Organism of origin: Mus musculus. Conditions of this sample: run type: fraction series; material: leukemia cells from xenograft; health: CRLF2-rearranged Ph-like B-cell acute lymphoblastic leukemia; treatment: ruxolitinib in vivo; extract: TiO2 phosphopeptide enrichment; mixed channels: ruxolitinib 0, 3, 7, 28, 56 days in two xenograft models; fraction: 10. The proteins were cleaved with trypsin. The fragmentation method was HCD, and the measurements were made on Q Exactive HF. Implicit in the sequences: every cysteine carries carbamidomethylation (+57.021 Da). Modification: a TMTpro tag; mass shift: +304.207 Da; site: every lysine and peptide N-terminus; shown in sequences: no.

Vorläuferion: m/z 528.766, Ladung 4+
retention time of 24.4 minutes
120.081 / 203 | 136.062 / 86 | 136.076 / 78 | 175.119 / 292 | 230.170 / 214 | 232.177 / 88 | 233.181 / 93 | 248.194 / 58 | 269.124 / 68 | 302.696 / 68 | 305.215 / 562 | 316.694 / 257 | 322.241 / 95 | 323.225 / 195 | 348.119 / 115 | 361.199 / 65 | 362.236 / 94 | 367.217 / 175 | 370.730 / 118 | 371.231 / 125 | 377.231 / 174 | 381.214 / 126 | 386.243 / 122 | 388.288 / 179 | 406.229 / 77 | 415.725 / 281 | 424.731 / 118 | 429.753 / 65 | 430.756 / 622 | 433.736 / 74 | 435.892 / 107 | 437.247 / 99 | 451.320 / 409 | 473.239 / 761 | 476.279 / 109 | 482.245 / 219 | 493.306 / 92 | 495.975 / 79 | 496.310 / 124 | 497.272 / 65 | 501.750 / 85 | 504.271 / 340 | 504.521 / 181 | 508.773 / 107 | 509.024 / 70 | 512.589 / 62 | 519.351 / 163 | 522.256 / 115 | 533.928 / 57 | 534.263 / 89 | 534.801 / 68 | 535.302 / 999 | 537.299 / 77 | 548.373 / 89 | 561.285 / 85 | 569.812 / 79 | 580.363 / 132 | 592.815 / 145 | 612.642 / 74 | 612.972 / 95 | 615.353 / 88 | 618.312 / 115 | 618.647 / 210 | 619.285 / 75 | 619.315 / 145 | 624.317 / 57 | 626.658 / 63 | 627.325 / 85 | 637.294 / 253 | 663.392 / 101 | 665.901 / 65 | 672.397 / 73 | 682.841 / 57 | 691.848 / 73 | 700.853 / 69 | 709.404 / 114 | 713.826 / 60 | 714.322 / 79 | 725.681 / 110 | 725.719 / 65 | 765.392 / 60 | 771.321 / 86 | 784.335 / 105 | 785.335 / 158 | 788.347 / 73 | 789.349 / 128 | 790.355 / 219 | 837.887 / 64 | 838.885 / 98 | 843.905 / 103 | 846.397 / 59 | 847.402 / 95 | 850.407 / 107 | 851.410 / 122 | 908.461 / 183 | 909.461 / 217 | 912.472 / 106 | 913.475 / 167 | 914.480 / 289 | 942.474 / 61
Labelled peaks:
451.320 → y1
580.363 → y2
709.404 → y3
535.302 → y6^2+
592.815 → y7^2+
362.236 → b1
476.279 → b2
316.694 → b3^2+
381.214 → b4^2+
627.325 → y8-H3PO4^2+
691.848 → y9-H3PO4^2+
615.353 → b3-NH3
415.725 → b5-H3PO4^2+
473.239 → b6-H3PO4^2+
501.750 → b7-H3PO4^2+
504.271 → prec-H3PO4^4+
361.199 → internal GFR
120.081 → immonium F
305.215 → intact tag
504.521 → prec-H3PO4^4+ M+1
Putative peptide: GNRES[Phospho]DGFREEK, 0.99
Molecular formula: C73[13C]14H141N22[15N]4O32P; Calculated monoisotopic mass: 2111.0294 Da; Explained intensity: 35%; Bonds covered: 9 of 11; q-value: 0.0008; Measured neutral mass: 2111.035 Da; Stretches of unproven order: G7-R9